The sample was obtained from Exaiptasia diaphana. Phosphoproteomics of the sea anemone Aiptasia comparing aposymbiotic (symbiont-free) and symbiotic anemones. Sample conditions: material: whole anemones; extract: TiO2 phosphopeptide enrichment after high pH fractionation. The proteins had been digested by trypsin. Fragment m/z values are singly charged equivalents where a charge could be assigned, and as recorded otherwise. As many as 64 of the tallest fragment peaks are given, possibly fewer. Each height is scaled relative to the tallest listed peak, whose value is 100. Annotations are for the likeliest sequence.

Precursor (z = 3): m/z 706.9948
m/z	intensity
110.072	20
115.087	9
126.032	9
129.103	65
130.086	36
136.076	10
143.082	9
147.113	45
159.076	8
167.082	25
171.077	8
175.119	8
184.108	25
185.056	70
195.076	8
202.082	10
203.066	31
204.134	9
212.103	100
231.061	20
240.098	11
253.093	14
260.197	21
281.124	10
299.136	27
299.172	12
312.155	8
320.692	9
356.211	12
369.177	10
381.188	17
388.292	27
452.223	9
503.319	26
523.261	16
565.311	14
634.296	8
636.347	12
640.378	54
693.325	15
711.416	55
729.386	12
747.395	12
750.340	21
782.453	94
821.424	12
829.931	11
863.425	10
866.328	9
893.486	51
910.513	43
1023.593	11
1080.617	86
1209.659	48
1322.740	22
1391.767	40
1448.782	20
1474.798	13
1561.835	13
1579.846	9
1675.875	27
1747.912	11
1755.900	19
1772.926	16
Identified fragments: 147.11 y1; 260.20 y2; 388.29 y3; 503.32 y4; 640.38 y5; 320.69 y5^2+; 711.42 y6; 356.21 y6^2+; 782.45 y7; 910.51 y8; 1023.59 y9; 1080.62 y10; 1209.66 y11; 1322.74 y12; 231.06 b2; 129.10 y1-H2O; 130.09 y1-NH3; 893.49 y8-NH3; 1391.77 y13-H2O; 747.40 y14-NH3^2+; 1579.85 y15-H3PO4; 203.07 a2; 115.09 internal AA-CO; 143.08 internal AA; 184.11 internal PN-CO; 212.10 internal PN; 253.09 internal HD; 299.17 internal GLQ; 381.19 internal HDK; 452.22 internal AHDK; 110.07 immonium H
Peptide call: DDPNS(ph)TSLEGLQAAHDKIK [0.60]; alternatively DDPNSTS(ph)LEGLQAAHDKIK [0.25]; alternatively DDPNST(ph)SLEGLQAAHDKIK [0.10]
Same sequence; the site is what is uncertain.
From protein: LIM zinc-binding domain-containing protein (A0A913WS59); Position in protein: 222-240; Species: Exaiptasia diaphana